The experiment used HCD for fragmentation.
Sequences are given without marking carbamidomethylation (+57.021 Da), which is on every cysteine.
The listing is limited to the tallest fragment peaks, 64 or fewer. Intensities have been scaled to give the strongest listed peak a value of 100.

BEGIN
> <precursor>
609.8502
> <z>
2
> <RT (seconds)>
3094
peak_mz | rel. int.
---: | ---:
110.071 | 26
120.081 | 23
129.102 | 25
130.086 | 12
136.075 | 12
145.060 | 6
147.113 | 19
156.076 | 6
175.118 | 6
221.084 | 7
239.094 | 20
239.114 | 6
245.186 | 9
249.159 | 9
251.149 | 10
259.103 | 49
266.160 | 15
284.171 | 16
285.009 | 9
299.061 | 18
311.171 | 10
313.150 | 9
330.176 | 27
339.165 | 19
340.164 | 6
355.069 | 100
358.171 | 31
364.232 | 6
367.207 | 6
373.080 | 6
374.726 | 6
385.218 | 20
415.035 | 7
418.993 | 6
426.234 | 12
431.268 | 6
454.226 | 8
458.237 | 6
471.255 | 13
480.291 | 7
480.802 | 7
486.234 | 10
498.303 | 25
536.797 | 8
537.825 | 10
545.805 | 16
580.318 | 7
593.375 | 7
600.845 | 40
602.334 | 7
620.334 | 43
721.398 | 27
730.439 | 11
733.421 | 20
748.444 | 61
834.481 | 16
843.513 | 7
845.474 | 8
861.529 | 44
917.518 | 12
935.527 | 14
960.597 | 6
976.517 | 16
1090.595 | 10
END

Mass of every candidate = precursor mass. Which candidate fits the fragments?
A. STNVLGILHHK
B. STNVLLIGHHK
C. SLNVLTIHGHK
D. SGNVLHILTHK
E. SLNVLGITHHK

Final answer: D, SGNVLHILTHK.

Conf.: very strong
Peak assignments: 110.07 -> imm H | 129.10 -> y1-H2O | 130.09 -> y1-NH3 | 145.06 -> b2 | 147.11 -> y1 | 239.11 -> internal-TH | 251.15 -> internal-LH | 259.10 -> b3 | 266.16 -> y2-H2O | 284.17 -> y2 | 330.18 -> a4 | 340.16 -> b4-H2O | 358.17 -> b4 | 364.23 -> internal-LHI | 367.21 -> y3-H2O | 374.73 -> y6^2 | 385.22 -> y3 | 431.27 -> y7^2 | 454.23 -> b5-NH3 | 471.26 -> b5 | 480.29 -> y4-H2O | 480.80 -> y8^2 | 498.30 -> y4 | 536.80 -> b10^2 | 537.83 -> y9^2 | 593.38 -> y5-H2O | 600.85 -> precursor-H2O^2 | 721.40 -> b7 | 730.44 -> y6-H2O | 748.44 -> y6 | 834.48 -> b8 | 843.51 -> y7-H2O | 861.53 -> y7 | 917.52 -> b9-H2O | 935.53 -> b9 | 960.60 -> y8